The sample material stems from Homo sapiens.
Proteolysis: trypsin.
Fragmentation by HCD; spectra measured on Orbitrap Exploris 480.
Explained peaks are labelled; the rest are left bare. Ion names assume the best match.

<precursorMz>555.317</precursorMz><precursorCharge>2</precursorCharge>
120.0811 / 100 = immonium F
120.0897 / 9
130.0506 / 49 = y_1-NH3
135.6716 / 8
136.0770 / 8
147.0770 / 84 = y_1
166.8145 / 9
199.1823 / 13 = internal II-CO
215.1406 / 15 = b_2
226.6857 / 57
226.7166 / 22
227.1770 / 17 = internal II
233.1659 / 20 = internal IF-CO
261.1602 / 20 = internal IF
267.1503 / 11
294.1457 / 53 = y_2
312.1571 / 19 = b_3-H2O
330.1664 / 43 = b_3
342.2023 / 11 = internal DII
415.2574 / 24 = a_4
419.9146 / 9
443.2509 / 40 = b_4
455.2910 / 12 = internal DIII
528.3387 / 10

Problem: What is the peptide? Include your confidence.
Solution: ITDIIIFFQ, probability 0.99

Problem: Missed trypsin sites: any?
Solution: None present.

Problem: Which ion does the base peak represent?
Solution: The peak at m/z 120.0811 is immonium F: the immonium ion of phenylalanine.